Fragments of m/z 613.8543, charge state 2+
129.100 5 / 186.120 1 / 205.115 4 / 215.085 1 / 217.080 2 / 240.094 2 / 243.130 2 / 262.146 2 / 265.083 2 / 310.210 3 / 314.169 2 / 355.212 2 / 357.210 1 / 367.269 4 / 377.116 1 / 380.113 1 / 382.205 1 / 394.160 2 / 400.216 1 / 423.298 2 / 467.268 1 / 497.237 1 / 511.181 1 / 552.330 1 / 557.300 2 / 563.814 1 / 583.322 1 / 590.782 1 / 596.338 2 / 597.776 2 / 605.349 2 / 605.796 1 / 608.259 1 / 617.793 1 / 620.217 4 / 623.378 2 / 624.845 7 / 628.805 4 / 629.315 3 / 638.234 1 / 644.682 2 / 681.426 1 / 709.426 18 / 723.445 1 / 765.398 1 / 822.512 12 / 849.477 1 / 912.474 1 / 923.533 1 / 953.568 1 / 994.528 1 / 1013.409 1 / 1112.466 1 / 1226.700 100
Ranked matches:
1. VDGKPVLIEAVS - 65%
Peak annotations:
205.115  y2
355.212  b7++
382.205  b4-H2O
400.216  b4
467.268  b9-H2O++
552.330  b11-H2O++
596.338  b6
605.349  p-NH3++
681.426  a7
709.426  b7
822.512  b8
1226.700  p

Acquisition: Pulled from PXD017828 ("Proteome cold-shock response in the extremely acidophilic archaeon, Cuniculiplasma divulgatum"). The sample analysed here came from Cuniculiplasma divulgatum. Cells bead-beaten in ammonium bicarbonate with protease inhibitors; RapiGest denaturation, DTT/iodoacetamide, overnight trypsin digestion; glycophosphorylase B standard spiked; nanoACQUITY UPLC with SYNAPT G2-Si label-free quantification. Experimental condition: strain: S5 (JCM 30642T); material: cells; medium: modified DSMZ medium 88. The proteins were cleaved with trypsin.